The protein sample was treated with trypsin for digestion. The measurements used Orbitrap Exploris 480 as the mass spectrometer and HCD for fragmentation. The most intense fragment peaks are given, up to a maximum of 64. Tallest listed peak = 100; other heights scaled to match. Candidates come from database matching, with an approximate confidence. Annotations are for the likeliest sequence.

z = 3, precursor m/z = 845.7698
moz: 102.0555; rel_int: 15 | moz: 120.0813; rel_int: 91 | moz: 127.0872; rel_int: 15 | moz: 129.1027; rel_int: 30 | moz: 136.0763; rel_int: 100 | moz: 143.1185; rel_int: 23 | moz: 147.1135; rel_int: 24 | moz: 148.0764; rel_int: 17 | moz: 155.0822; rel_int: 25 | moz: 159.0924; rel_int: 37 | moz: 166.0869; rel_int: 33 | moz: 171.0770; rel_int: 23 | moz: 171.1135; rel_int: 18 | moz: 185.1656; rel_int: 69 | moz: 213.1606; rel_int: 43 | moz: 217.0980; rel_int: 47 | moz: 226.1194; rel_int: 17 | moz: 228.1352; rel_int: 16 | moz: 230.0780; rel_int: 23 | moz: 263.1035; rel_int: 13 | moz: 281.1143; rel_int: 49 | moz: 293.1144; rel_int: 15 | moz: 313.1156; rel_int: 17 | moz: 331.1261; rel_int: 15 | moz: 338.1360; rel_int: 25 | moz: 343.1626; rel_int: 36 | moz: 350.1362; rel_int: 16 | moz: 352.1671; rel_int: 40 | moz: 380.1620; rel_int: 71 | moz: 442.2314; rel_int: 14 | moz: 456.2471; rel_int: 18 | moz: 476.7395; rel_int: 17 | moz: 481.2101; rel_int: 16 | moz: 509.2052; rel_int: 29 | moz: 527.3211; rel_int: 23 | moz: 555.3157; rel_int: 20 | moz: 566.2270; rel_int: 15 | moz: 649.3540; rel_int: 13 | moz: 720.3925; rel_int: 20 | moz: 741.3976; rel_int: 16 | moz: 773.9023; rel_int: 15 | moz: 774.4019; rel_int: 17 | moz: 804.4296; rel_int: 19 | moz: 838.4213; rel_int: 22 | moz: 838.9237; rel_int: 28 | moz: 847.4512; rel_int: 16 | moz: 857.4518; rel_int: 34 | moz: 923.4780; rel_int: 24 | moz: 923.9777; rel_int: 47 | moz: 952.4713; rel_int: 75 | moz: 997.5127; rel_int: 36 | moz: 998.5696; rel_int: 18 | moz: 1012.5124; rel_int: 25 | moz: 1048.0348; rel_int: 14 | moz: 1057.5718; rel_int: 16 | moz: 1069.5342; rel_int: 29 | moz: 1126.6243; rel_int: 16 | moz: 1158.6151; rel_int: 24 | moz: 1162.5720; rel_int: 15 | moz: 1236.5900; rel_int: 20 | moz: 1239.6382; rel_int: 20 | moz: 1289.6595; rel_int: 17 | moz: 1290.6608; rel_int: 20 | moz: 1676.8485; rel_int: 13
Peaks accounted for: 120.0813 immonium F; 185.1656 a2; 923.9777 y18^2+i; 213.1606 b2; 343.1626 int. LND; 857.4518 y8; 129.1027 y1-18; 838.9237 y16^2+i; 923.4780 y18^2; 147.1135 y1; 1158.6151 y11; 838.4213 y16^2; 1290.6608 y12+i; 720.3925 y7; 313.1156 int. NDT-18; 1289.6595 y12; 774.4019 y15^2+i; 1057.5718 y10; 331.1261 int. NDT; 773.9023 y15^2; 102.0555 immonium E; 442.2314 b4; 649.3540 y6
Putative IDs: {"VLNDTFGIESGLMTTVHATTATQK": "secure"}
Theoretical neutral mass: 2534.2687 Da
Neutral mass: 2534.288 Da
Order not shown by the fragments: V1-L2, N3-D4, T5-F6, G7-I8, S10-L12, T15-V16, T19-Q23